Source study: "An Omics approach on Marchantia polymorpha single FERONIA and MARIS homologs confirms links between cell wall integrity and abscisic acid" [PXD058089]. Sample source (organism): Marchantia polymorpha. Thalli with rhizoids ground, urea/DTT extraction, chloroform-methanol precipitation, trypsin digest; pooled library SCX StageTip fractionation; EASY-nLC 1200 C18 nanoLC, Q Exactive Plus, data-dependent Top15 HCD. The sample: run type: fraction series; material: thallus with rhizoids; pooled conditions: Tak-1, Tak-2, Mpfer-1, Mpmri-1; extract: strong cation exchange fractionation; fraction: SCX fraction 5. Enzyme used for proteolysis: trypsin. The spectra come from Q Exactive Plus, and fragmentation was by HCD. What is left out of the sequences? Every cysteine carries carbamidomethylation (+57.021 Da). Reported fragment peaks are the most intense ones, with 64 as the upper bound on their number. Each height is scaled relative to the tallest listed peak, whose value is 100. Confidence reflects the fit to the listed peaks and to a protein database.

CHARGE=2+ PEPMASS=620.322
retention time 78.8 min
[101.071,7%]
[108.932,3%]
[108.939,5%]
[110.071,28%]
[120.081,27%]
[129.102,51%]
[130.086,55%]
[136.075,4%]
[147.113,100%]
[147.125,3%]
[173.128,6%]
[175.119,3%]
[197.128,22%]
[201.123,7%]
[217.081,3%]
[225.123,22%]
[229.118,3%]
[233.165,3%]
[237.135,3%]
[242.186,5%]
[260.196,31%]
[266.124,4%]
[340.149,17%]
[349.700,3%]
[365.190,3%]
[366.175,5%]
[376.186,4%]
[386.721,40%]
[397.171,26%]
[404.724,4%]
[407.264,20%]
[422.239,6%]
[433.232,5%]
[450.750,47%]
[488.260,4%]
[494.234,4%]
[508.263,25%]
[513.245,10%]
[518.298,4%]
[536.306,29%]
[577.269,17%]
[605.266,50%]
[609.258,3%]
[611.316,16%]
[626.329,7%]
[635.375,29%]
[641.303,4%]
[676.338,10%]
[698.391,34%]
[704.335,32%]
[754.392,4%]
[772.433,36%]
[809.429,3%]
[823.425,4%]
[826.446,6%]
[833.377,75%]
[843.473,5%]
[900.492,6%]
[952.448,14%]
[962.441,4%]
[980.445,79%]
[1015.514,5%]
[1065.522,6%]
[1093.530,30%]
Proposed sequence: [Gln->pyro-Glu]-QLDGAHVEFLK (99%)
Formula: C57H86N14O17 | Bond coverage: 9 of 10 | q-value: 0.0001 | Observed mass: 1238.629 Da | Residues whose order the peaks leave open: Q1-L2
Marked peaks:
m/z 147.113: y1
m/z 260.196: y2
m/z 407.264: y3
m/z 536.306: y4
m/z 635.375: y5
m/z 772.433: y6
m/z 386.721: y6++
m/z 843.473: y7
m/z 422.239: y7++
m/z 900.492: y8
m/z 450.750: y8++
m/z 1015.514: y9
m/z 508.263: y9++
m/z 225.123: b2
m/z 340.149: b3
m/z 397.171: b4
m/z 605.266: b6
m/z 704.335: b7
m/z 833.377: b8
m/z 980.445: b9
m/z 1093.530: b10
m/z 129.102: y1-H2O
m/z 130.086: y1-NH3
m/z 242.186: y2-H2O
m/z 518.298: y4-H2O
m/z 826.446: y7-NH3
m/z 962.441: b9-H2O
m/z 197.128: a2
m/z 577.269: a6
m/z 676.338: a7
m/z 952.448: a9
m/z 611.316: precursor-H2O++
m/z 201.123: internal LD-CO
m/z 229.118: internal LD
m/z 237.135: internal HV
m/z 266.124: internal GAH
m/z 365.190: internal GAHV
m/z 366.175: internal HVE
m/z 376.186: internal VEF
m/z 513.245: internal HVEF
m/z 101.071: Q immonium
m/z 110.071: H immonium
m/z 120.081: F immonium